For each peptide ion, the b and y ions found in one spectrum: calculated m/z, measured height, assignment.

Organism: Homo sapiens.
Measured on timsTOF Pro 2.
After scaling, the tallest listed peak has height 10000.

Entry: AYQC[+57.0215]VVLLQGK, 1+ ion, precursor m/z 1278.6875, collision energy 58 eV
363.17 -- 2561 [b3]
445.28 -- 4268 [y4]
523.20 -- 10000 [b4]
558.36 -- 5366 [y5]
622.27 -- 3293 [b5]
657.43 -- 4878 [y6]
721.33 -- 4146 [b6]
756.50 -- 5366 [y7]
834.42 -- 4390 [b7]
947.50 -- 8901 [b8]
1044.59 -- 2927 [y9]
1132.58 -- 1219 [b10]

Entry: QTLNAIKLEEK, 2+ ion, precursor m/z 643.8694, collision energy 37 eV
276.16 -- 1573 [y2]
405.20 -- 6855 [y3]
457.24 -- 6069 [b4]
518.28 -- 6069 [y4]
528.28 -- 5283 [b5]
646.38 -- 10000 [y5]
759.46 -- 4832 [y6]
830.50 -- 2922 [y7]
944.54 -- 7866 [y8]
1011.58 -- 1124 [b9]
1057.63 -- 9775 [y9]
1158.67 -- 4719 [y10]

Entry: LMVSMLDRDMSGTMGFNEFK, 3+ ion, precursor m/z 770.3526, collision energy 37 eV
245.13 -- 3914 [b2]
294.18 -- 1812 [y2]
344.20 -- 2537 [b3]
423.22 -- 942 [y3]
431.23 -- 1884 [b4]
487.23 -- 797 [y8++]
531.26 -- 3550 [b9++]
537.27 -- 3262 [y4]
684.34 -- 3767 [y5]
719.33 -- 2610 [b13++]
741.36 -- 5220 [y6]
760.34 -- 2391 [y13++]
872.40 -- 870 [y7]
874.39 -- 3696 [y15++]
886.90 -- 2971 [b16++]
939.91 -- 10000 [y16++]
943.92 -- 2391 [b17++]
946.48 -- 797 [b8]
973.44 -- 1666 [y8]
983.43 -- 3188 [y17++]
1030.47 -- 3623 [y9]
1032.96 -- 3767 [y18++]
1061.51 -- 3623 [b9]
1098.48 -- 6157 [y19++]
1248.54 -- 870 [y11]
1279.58 -- 1449 [b11]
1336.61 -- 870 [b12]
1437.65 -- 1740 [b13]
1519.67 -- 2029 [y13]

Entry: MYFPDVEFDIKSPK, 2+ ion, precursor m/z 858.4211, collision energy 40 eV
244.17 -- 5713 [y2]
295.11 -- 10000 [b2]
331.20 -- 4429 [y3]
442.18 -- 6572 [b3]
459.29 -- 7212 [y4]
539.23 -- 1714 [b4]
572.38 -- 714 [y5]
654.26 -- 3286 [b5]
687.40 -- 5498 [y6]
753.33 -- 3428 [b6]
834.47 -- 2072 [y7]
963.51 -- 6357 [y8]
1062.58 -- 2715 [y9]
1177.61 -- 6069 [y10]
1257.55 -- 1500 [b10]
1274.66 -- 10000 [y11]
1385.64 -- 2856 [b11]
1421.73 -- 2285 [y12]
1472.68 -- 5288 [b12]
1584.79 -- 1571 [y13]

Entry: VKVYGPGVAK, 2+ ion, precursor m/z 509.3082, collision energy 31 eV
218.15 -- 5518 [y2]
228.17 -- 8047 [b2]
317.22 -- 2299 [y3]
327.24 -- 4138 [b3]
374.24 -- 4368 [y4]
471.29 -- 3794 [y5]
528.31 -- 7529 [y6]
547.32 -- 632 [b5]
691.38 -- 10000 [y7]
701.40 -- 1149 [b7]
790.45 -- 6206 [y8]
800.47 -- 1781 [b8]
918.54 -- 1322 [y9]